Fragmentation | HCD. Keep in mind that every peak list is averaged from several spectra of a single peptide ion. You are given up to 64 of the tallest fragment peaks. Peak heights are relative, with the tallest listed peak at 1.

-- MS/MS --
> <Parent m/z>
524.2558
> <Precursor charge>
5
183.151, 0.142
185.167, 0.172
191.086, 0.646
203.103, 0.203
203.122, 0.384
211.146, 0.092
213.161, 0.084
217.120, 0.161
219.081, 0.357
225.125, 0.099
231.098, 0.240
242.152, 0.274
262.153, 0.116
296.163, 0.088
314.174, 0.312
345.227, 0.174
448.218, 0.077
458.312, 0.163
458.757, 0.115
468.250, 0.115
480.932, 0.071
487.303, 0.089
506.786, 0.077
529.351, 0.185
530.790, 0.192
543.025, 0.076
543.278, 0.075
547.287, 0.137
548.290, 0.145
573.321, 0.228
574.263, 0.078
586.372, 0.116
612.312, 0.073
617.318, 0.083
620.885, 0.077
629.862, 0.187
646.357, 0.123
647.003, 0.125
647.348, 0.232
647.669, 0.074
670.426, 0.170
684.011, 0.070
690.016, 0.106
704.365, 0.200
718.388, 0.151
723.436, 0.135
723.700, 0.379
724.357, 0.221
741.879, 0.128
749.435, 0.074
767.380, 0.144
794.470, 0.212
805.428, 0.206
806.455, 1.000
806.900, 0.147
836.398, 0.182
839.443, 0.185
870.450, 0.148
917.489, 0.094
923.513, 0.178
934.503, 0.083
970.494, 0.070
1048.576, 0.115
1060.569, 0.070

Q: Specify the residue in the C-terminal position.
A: Residue: arginine (R).

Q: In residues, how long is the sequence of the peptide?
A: Number of residues: 24.

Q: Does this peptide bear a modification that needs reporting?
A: The answer is no.

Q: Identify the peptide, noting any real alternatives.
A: SMVMTEAQKESTAYHEAGHAIIGR (confidence 0.99)

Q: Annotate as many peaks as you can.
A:
345.227	y3
458.312	y4
529.351	y5
723.436	y7
794.470	y8
923.513	y9
1060.569	y10
530.790	y10++
741.879	y14++
870.450	y16++
647.003	y18+++
690.016	y19+++
723.700	y20+++
767.380	y21+++
219.081	b2
191.086	a2
647.348	y18+++ 13C

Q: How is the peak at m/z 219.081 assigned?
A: m/z 219.081 = b2; the first 2 residues (SM), charge 1+.